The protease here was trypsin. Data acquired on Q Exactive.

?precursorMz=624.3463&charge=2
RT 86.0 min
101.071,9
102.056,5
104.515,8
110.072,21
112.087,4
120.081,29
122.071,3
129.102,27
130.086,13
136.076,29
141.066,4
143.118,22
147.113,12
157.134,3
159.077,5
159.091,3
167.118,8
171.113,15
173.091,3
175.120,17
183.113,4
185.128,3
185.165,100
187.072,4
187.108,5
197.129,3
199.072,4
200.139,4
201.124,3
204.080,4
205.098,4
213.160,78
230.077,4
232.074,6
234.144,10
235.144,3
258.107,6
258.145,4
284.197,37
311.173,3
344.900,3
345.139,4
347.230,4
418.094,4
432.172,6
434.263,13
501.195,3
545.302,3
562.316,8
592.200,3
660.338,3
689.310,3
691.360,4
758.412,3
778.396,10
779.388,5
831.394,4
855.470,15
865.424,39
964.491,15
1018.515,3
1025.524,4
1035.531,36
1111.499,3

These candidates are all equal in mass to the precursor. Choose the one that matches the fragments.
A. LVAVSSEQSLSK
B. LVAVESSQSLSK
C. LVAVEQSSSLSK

Answer A: LVAVSSEQSLSK. How many b and y ions does each candidate match? 12 for A, 10 for B and 9 for C.

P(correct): 99%
Fragment matches:
m/z 147.113: y1
m/z 234.144: y2
m/z 347.230: y3
m/z 434.263: y4
m/z 562.316: y5
m/z 691.360: y6
m/z 778.396: y7
m/z 865.424: y8
m/z 964.491: y9
m/z 1035.531: y10
m/z 213.160: b2
m/z 284.197: b3
m/z 129.102: y1-H2O
m/z 130.086: y1-NH3
m/z 545.302: y5-NH3
m/z 1018.515: y10-NH3
m/z 185.165: a2
m/z 143.118: internal VA-CO
m/z 171.113: internal VA
m/z 183.113: internal SL-H2O
m/z 187.108: internal VS
m/z 201.124: internal SL
m/z 258.107: internal EQ
m/z 258.145: internal AVS
m/z 345.139: internal SEQ
m/z 432.172: internal SSEQ
m/z 101.071: immonium Q
m/z 102.056: immonium E